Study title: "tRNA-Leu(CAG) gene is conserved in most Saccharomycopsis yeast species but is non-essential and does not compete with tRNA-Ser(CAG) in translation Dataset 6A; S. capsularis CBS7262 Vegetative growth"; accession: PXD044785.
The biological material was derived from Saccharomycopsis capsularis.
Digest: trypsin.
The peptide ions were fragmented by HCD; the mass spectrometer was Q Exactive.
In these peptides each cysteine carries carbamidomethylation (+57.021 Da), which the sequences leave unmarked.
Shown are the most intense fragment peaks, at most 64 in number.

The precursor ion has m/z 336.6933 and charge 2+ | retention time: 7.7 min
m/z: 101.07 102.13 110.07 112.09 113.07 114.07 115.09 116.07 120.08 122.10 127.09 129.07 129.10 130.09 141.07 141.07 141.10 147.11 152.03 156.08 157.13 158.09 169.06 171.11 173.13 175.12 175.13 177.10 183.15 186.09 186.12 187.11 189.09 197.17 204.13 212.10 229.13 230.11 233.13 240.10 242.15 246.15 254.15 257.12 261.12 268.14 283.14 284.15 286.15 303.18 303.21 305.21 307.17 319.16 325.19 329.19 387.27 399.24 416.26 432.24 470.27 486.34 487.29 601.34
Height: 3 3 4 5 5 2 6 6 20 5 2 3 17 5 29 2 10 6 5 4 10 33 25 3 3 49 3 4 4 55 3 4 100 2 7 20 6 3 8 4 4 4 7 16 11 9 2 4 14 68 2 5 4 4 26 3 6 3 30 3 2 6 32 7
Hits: {"ANAIGAR": 0.99}
Modifications: none; Chemical formula: C27H49N11O9; Calculated mass: 671.3715 Da; Precursor error: +0.9 ppm; Bond coverage: 6 of 6; Order taken from the database: none
Fragment assignments: 303.18 (y3), 186.09 (b2), 175.12 (y1), 158.09 (a2), 487.29 (y5), 416.26 (y4), 169.06 (b2-NH3), 257.12 (b3), 286.15 (y3-NH3), 601.34 (y6), 229.13 (a3), 112.09 (immonium R-NH3), 246.15 (y2), 240.10 (b3-NH3), 242.15 (int. AIG), 101.07 (int. GA-CO), 399.24 (y4-NH3), 129.07 (int. GA), 171.11 (int. IG), 470.27 (y5-NH3)